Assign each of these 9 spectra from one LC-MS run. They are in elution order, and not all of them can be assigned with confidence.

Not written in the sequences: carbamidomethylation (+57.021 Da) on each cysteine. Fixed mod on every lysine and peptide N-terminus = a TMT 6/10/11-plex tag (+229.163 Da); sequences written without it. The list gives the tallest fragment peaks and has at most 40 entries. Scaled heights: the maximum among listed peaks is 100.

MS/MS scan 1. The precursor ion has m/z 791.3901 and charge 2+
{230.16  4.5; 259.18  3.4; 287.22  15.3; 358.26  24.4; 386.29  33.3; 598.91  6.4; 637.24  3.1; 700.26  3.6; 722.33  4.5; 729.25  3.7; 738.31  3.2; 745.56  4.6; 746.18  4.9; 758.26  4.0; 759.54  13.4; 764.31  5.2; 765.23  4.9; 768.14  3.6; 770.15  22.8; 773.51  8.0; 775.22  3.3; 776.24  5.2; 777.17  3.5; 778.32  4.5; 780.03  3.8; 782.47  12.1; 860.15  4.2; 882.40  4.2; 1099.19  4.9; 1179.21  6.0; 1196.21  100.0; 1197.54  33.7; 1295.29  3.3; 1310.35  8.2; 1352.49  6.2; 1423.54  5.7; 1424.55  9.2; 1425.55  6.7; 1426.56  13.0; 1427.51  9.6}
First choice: GVPGCCYSSLPR (confidence 99%)
Mods: only the fixed ones
Taxon: Homo sapiens
Labelled peaks:
{230.16  4.5 "n/a"; 259.18  3.4 "a(1)"; 287.22  15.3 "b(1)"; 358.26  24.4 "a(2)"; 386.29  33.3 "b(2)"; 598.91  6.4 "y(10)^2"; 637.24  3.1 "n/a"; 700.26  3.6 "b(5)"; 722.33  4.5 "y(6)"; 729.25  3.7 "n/a"; 738.31  3.2 "n/a"; 745.56  4.6 "n/a"; 746.18  4.9 "n/a"; 758.26  4.0 "n/a"; 759.54  13.4 "n/a"; 764.31  5.2 "n/a"; 765.23  4.9 "n/a"; 768.14  3.6 "n/a"; 770.15  22.8 "n/a"; 773.51  8.0 "n/a"; 775.22  3.3 "n/a"; 776.24  5.2 "n/a"; 777.17  3.5 "n/a"; 778.32  4.5 "n/a"; 780.03  3.8 "n/a"; 782.47  12.1 "precursor-H2O^2"; 860.15  4.2 "b(6)"; 882.40  4.2 "y(7)"; 1099.19  4.9 "y(9)"; 1179.21  6.0 "n/a"; 1196.21  100.0 "y(10)"; 1197.54  33.7 "b(9)"; 1295.29  3.3 "y(11)"; 1310.35  8.2 "b(10)"; 1352.49  6.2 "n/a"; 1423.54  5.7 "n/a"; 1424.55  9.2 "n/a"; 1425.55  6.7 "n/a"; 1426.56  13.0 "n/a"; 1427.51  9.6 "n/a"}

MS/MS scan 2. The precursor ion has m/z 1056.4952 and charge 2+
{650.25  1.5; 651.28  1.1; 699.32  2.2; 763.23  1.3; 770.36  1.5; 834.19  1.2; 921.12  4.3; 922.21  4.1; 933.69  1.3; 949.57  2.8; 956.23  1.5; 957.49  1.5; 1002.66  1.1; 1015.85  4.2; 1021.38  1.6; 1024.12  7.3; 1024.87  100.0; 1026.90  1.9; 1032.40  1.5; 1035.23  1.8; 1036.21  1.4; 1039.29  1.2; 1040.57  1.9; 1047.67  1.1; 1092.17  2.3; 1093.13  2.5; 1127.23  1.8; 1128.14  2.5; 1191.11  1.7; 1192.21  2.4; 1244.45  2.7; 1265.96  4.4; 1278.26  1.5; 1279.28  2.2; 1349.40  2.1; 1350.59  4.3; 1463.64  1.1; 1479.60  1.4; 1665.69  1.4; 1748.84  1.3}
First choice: AM(+15.99)WEAWGNPSSPYSAGR (confidence 90%)
Mods: oxidation on M2
Taxon: Homo sapiens
Labelled peaks:
{650.25  1.5 "n/a"; 651.28  1.1 "n/a"; 699.32  2.2 "n/a"; 763.23  1.3 "n/a"; 770.36  1.5 "n/a"; 834.19  1.2 "n/a"; 921.12  4.3 "y(9)"; 922.21  4.1 "n/a"; 933.69  1.3 "n/a"; 949.57  2.8 "n/a"; 956.23  1.5 "n/a"; 957.49  1.5 "n/a"; 1002.66  1.1 "n/a"; 1015.85  4.2 "n/a"; 1021.38  1.6 "n/a"; 1024.12  7.3 "n/a"; 1024.87  100.0 "n/a"; 1026.90  1.9 "n/a"; 1032.40  1.5 "n/a"; 1035.23  1.8 "n/a"; 1036.21  1.4 "n/a"; 1039.29  1.2 "n/a"; 1040.57  1.9 "n/a"; 1047.67  1.1 "n/a"; 1092.17  2.3 "y(11)"; 1093.13  2.5 "n/a"; 1127.23  1.8 "n/a"; 1128.14  2.5 "n/a"; 1191.11  1.7 "n/a"; 1192.21  2.4 "n/a"; 1244.45  2.7 "n/a"; 1265.96  4.4 "n/a"; 1278.26  1.5 "n/a"; 1279.28  2.2 "n/a"; 1349.40  2.1 "y(13)"; 1350.59  4.3 "n/a"; 1463.64  1.1 "n/a"; 1479.60  1.4 "n/a"; 1665.69  1.4 "n/a"; 1748.84  1.3 "n/a"}

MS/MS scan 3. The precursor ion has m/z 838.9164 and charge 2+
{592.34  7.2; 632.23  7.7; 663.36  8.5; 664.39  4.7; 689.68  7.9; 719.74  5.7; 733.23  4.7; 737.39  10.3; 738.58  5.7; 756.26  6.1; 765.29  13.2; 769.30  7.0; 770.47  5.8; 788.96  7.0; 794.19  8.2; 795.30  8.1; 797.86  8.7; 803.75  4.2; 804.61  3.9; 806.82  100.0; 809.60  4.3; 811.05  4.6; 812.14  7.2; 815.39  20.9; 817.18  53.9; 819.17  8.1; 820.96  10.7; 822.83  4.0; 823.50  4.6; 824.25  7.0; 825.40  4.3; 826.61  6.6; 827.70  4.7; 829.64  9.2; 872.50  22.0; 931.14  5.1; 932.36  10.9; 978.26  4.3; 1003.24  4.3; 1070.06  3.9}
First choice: M(+15.99)RMTM(+15.99)EEMK (confidence 30%); alternatively M(+15.99)RM(+15.99)TMEEMK (confidence 20%); alternatively MRM(+15.99)TM(+15.99)EEMK (confidence 15%); alternatively M(+15.99)RMTMEEM(+15.99)K (confidence 15%)
The fragments leave the site open.
Labelled peaks (first sequence):
{592.34  7.2 "n/a"; 632.23  7.7 "n/a"; 663.36  8.5 "n/a"; 664.39  4.7 "n/a"; 689.68  7.9 "n/a"; 719.74  5.7 "n/a"; 733.23  4.7 "n/a"; 737.39  10.3 "a(4)"; 738.58  5.7 "n/a"; 756.26  6.1 "n/a"; 765.29  13.2 "y(4) or b(4)"; 769.30  7.0 "n/a"; 770.47  5.8 "n/a"; 788.96  7.0 "n/a"; 794.19  8.2 "n/a"; 795.30  8.1 "n/a"; 797.86  8.7 "n/a"; 803.75  4.2 "n/a"; 804.61  3.9 "n/a"; 806.82  100.0 "n/a"; 809.60  4.3 "n/a"; 811.05  4.6 "n/a"; 812.14  7.2 "n/a"; 815.39  20.9 "n/a"; 817.18  53.9 "n/a"; 819.17  8.1 "n/a"; 820.96  10.7 "n/a"; 822.83  4.0 "n/a"; 823.50  4.6 "n/a"; 824.25  7.0 "n/a"; 825.40  4.3 "n/a"; 826.61  6.6 "n/a"; 827.70  4.7 "n/a"; 829.64  9.2 "n/a"; 872.50  22.0 "n/a"; 931.14  5.1 "n/a"; 932.36  10.9 "n/a"; 978.26  4.3 "n/a"; 1003.24  4.3 "n/a"; 1070.06  3.9 "n/a"}

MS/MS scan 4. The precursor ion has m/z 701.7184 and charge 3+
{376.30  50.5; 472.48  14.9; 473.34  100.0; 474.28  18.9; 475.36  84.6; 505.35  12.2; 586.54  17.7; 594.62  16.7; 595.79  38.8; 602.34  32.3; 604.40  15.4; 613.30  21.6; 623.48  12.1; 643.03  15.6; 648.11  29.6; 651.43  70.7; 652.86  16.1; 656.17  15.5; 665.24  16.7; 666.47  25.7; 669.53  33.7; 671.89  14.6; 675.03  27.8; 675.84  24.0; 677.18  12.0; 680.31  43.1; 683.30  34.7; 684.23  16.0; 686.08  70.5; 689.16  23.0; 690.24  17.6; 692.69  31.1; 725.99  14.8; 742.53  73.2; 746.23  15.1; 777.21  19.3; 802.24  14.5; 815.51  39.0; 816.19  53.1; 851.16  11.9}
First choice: ALM(+15.99)ESPEGQLSLEPK (confidence 90%)
Mods: oxidation on M3
Taxon: Homo sapiens
Labelled peaks:
{376.30  50.5 "y(1)"; 472.48  14.9 "n/a"; 473.34  100.0 "y(2)"; 474.28  18.9 "y(2)+i"; 475.36  84.6 "n/a"; 505.35  12.2 "n/a"; 586.54  17.7 "n/a"; 594.62  16.7 "n/a"; 595.79  38.8 "n/a"; 602.34  32.3 "y(3)"; 604.40  15.4 "n/a"; 613.30  21.6 "n/a"; 623.48  12.1 "n/a"; 643.03  15.6 "n/a"; 648.11  29.6 "n/a"; 651.43  70.7 "b(10)^2"; 652.86  16.1 "n/a"; 656.17  15.5 "n/a"; 665.24  16.7 "n/a"; 666.47  25.7 "n/a"; 669.53  33.7 "n/a"; 671.89  14.6 "n/a"; 675.03  27.8 "n/a"; 675.84  24.0 "n/a"; 677.18  12.0 "n/a"; 680.31  43.1 "n/a"; 683.30  34.7 "n/a"; 684.23  16.0 "n/a"; 686.08  70.5 "n/a"; 689.16  23.0 "n/a"; 690.24  17.6 "n/a"; 692.69  31.1 "n/a"; 725.99  14.8 "n/a"; 742.53  73.2 "b(12)-H2O^2"; 746.23  15.1 "n/a"; 777.21  19.3 "n/a"; 802.24  14.5 "n/a"; 815.51  39.0 "n/a"; 816.19  53.1 "b(13)^2"; 851.16  11.9 "n/a"}

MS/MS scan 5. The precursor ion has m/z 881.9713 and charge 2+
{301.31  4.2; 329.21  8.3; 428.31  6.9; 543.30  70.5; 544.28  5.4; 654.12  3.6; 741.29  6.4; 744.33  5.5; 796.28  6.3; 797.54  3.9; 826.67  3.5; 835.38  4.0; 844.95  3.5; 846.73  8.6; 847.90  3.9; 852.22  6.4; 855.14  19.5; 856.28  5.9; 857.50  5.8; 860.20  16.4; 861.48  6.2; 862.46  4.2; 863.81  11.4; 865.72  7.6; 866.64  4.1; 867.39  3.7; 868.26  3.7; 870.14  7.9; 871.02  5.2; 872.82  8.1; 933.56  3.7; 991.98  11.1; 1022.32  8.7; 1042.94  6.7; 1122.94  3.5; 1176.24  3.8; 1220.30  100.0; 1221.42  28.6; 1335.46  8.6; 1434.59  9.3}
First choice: VVDPTPEQFQAFR (confidence 90%)
Mods: only the fixed ones
Taxon: Homo sapiens
Labelled peaks:
{301.31  4.2 "a(1)"; 329.21  8.3 "b(1)"; 428.31  6.9 "b(2)"; 543.30  70.5 "b(3)"; 544.28  5.4 "b(3)+i"; 654.12  3.6 "n/a"; 741.29  6.4 "b(5)"; 744.33  5.5 "n/a"; 796.28  6.3 "y(6)"; 797.54  3.9 "n/a"; 826.67  3.5 "n/a"; 835.38  4.0 "n/a"; 844.95  3.5 "n/a"; 846.73  8.6 "n/a"; 847.90  3.9 "n/a"; 852.22  6.4 "n/a"; 855.14  19.5 "n/a"; 856.28  5.9 "n/a"; 857.50  5.8 "n/a"; 860.20  16.4 "n/a"; 861.48  6.2 "n/a"; 862.46  4.2 "n/a"; 863.81  11.4 "n/a"; 865.72  7.6 "n/a"; 866.64  4.1 "n/a"; 867.39  3.7 "n/a"; 868.26  3.7 "n/a"; 870.14  7.9 "n/a"; 871.02  5.2 "n/a"; 872.82  8.1 "precursor-H2O^2"; 933.56  3.7 "n/a"; 991.98  11.1 "n/a"; 1022.32  8.7 "y(8)"; 1042.94  6.7 "n/a"; 1122.94  3.5 "n/a"; 1176.24  3.8 "n/a"; 1220.30  100.0 "y(10)"; 1221.42  28.6 "y(10)+i"; 1335.46  8.6 "y(11)"; 1434.59  9.3 "y(12)"}

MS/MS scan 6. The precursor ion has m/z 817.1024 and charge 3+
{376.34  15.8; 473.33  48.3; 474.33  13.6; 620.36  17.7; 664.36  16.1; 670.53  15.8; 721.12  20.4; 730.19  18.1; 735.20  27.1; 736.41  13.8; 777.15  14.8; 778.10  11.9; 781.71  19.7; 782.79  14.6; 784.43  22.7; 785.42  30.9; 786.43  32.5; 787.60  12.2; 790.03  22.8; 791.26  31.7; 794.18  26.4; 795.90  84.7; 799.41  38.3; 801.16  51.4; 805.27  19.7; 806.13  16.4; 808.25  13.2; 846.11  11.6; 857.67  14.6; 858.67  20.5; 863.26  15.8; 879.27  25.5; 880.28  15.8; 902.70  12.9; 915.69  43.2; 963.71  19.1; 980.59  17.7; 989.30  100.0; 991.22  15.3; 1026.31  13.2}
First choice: HLALSQPFSFTQQDM(+15.99)PK (confidence 99%)
Mods: oxidation on M15
Taxon: Homo sapiens
Labelled peaks:
{376.34  15.8 "y(1) or b(5)^2"; 473.33  48.3 "y(2)"; 474.33  13.6 "y(2)+i"; 620.36  17.7 "y(3) or y(8)^2"; 664.36  16.1 "b(4)"; 670.53  15.8 "n/a"; 721.12  20.4 "n/a"; 730.19  18.1 "b(11)^2"; 735.20  27.1 "y(4)"; 736.41  13.8 "n/a"; 777.15  14.8 "n/a"; 778.10  11.9 "n/a"; 781.71  19.7 "n/a"; 782.79  14.6 "n/a"; 784.43  22.7 "n/a"; 785.42  30.9 "n/a"; 786.43  32.5 "n/a"; 787.60  12.2 "n/a"; 790.03  22.8 "n/a"; 791.26  31.7 "n/a"; 794.18  26.4 "b(12)^2"; 795.90  84.7 "n/a"; 799.41  38.3 "n/a"; 801.16  51.4 "n/a"; 805.27  19.7 "n/a"; 806.13  16.4 "n/a"; 808.25  13.2 "n/a"; 846.11  11.6 "n/a"; 857.67  14.6 "n/a"; 858.67  20.5 "n/a"; 863.26  15.8 "y(5)"; 879.27  25.5 "b(6)"; 880.28  15.8 "b(6)+i"; 902.70  12.9 "n/a"; 915.69  43.2 "b(14)^2"; 963.71  19.1 "n/a"; 980.59  17.7 "n/a"; 989.30  100.0 "b(15)^2"; 991.22  15.3 "y(6)"; 1026.31  13.2 "n/a"}

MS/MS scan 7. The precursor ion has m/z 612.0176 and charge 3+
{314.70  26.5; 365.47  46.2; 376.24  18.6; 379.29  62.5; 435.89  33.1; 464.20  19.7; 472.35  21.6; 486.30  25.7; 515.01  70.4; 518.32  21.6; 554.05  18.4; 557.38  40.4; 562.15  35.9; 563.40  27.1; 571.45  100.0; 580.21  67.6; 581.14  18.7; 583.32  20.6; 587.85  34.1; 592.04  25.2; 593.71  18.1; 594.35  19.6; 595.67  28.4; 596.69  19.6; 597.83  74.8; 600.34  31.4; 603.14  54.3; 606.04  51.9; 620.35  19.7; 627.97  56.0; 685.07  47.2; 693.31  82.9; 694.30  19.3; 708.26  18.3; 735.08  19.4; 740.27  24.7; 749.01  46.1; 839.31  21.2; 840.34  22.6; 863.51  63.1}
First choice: RIEELTGLLNQYR (confidence 99%)
Mods: only the fixed ones
Taxon: Homo sapiens
Labelled peaks:
{314.70  26.5 "b(3)^2"; 365.47  46.2 "n/a"; 376.24  18.6 "n/a"; 379.29  62.5 "b(4)^2"; 435.89  33.1 "b(5)^2"; 464.20  19.7 "n/a"; 472.35  21.6 "n/a"; 486.30  25.7 "b(6)^2"; 515.01  70.4 "b(7)^2"; 518.32  21.6 "n/a"; 554.05  18.4 "n/a"; 557.38  40.4 "n/a"; 562.15  35.9 "n/a"; 563.40  27.1 "n/a"; 571.45  100.0 "b(8)^2"; 580.21  67.6 "y(4)"; 581.14  18.7 "y(4)+i"; 583.32  20.6 "n/a"; 587.85  34.1 "n/a"; 592.04  25.2 "n/a"; 593.71  18.1 "n/a"; 594.35  19.6 "n/a"; 595.67  28.4 "n/a"; 596.69  19.6 "n/a"; 597.83  74.8 "n/a"; 600.34  31.4 "a(3)"; 603.14  54.3 "n/a"; 606.04  51.9 "precursor-H2O^3"; 620.35  19.7 "n/a"; 627.97  56.0 "b(9)^2"; 685.07  47.2 "b(10)^2"; 693.31  82.9 "y(5)"; 694.30  19.3 "y(5)+i"; 708.26  18.3 "n/a"; 735.08  19.4 "n/a"; 740.27  24.7 "n/a"; 749.01  46.1 "b(11)^2"; 839.31  21.2 "n/a"; 840.34  22.6 "n/a"; 863.51  63.1 "y(7)"}

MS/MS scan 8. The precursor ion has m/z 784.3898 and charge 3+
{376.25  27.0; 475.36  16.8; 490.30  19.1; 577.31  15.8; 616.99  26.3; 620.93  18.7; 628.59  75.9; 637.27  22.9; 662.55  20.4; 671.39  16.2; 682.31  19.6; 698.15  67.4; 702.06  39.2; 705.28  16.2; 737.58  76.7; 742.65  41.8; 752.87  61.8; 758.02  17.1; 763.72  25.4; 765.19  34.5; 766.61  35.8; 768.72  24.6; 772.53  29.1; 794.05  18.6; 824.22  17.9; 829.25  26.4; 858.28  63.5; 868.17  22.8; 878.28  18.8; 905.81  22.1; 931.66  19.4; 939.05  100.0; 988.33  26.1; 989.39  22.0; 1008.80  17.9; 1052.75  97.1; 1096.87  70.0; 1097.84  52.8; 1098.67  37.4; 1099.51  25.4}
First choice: LSGLGGDPGADATAAYQELCR (confidence 90%)
Mods: only the fixed ones
Taxon: Homo sapiens
Labelled peaks:
{376.25  27.0 "n/a"; 475.36  16.8 "n/a"; 490.30  19.1 "n/a"; 577.31  15.8 "y(4)"; 616.99  26.3 "n/a"; 620.93  18.7 "b(12)^2"; 628.59  75.9 "n/a"; 637.27  22.9 "n/a"; 662.55  20.4 "n/a"; 671.39  16.2 "b(13)^2"; 682.31  19.6 "n/a"; 698.15  67.4 "n/a"; 702.06  39.2 "n/a"; 705.28  16.2 "y(5)"; 737.58  76.7 "n/a"; 742.65  41.8 "b(15)^2"; 752.87  61.8 "n/a"; 758.02  17.1 "n/a"; 763.72  25.4 "n/a"; 765.19  34.5 "n/a"; 766.61  35.8 "n/a"; 768.72  24.6 "n/a"; 772.53  29.1 "n/a"; 794.05  18.6 "n/a"; 824.22  17.9 "b(16)^2"; 829.25  26.4 "b(7)"; 858.28  63.5 "n/a"; 868.17  22.8 "y(6)"; 878.28  18.8 "n/a"; 905.81  22.1 "n/a"; 931.66  19.4 "n/a"; 939.05  100.0 "y(7)"; 988.33  26.1 "n/a"; 989.39  22.0 "n/a"; 1008.80  17.9 "b(19)^2"; 1052.75  97.1 "n/a"; 1096.87  70.0 "n/a"; 1097.84  52.8 "n/a"; 1098.67  37.4 "n/a"; 1099.51  25.4 "n/a"}

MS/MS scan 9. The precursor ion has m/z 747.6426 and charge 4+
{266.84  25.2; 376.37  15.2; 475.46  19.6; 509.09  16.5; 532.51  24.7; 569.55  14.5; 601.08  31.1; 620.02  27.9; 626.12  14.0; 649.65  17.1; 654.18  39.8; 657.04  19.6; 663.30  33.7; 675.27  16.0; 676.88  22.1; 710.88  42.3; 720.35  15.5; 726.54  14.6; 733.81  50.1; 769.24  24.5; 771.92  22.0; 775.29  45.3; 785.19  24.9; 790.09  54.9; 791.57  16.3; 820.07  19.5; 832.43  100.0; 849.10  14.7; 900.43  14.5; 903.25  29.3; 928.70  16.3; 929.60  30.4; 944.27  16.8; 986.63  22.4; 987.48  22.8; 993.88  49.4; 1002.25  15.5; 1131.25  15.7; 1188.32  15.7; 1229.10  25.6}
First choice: GSWDDLVEGHNELSVSTLTADKR (confidence 99%)
Mods: only the fixed ones
Taxon: Homo sapiens
Labelled peaks:
{266.84  25.2 "y(2)^2"; 376.37  15.2 "n/a"; 475.46  19.6 "n/a"; 509.09  16.5 "n/a"; 532.51  24.7 "n/a"; 569.55  14.5 "n/a"; 601.08  31.1 "n/a"; 620.02  27.9 "n/a"; 626.12  14.0 "n/a"; 649.65  17.1 "n/a"; 654.18  39.8 "y(10)^2 or b(10)-H2O^2"; 657.04  19.6 "n/a"; 663.30  33.7 "b(10)^2"; 675.27  16.0 "b(4)"; 676.88  22.1 "n/a"; 710.88  42.3 "y(11)^2"; 720.35  15.5 "b(11)^2"; 726.54  14.6 "n/a"; 733.81  50.1 "n/a"; 769.24  24.5 "n/a"; 771.92  22.0 "y(19)^3"; 775.29  45.3 "y(12)^2"; 785.19  24.9 "b(12)^2"; 790.09  54.9 "b(5)"; 791.57  16.3 "n/a"; 820.07  19.5 "n/a"; 832.43  100.0 "y(13)^2 or b(13)-H2O^2"; 849.10  14.7 "n/a"; 900.43  14.5 "y(14)^2"; 903.25  29.3 "b(6)"; 928.70  16.3 "y(15)^2"; 929.60  30.4 "n/a"; 944.27  16.8 "n/a"; 986.63  22.4 "n/a"; 987.48  22.8 "n/a"; 993.88  49.4 "y(16)^2"; 1002.25  15.5 "b(7)"; 1131.25  15.7 "b(8)"; 1188.32  15.7 "b(9)"; 1229.10  25.6 "n/a"}

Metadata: Source organism: Homo sapiens. Experimental condition: run type: fraction series; material: hiPSC-derived pancreatic endocrine cells and adult pancreatic islets (mixed in TMT pool); extract: basic pH reversed-phase peptide fraction. Cleaved with trypsin. Which instrument and fragmentation? Orbitrap Fusion and CID. Fragment tolerance: 0.5 m/z.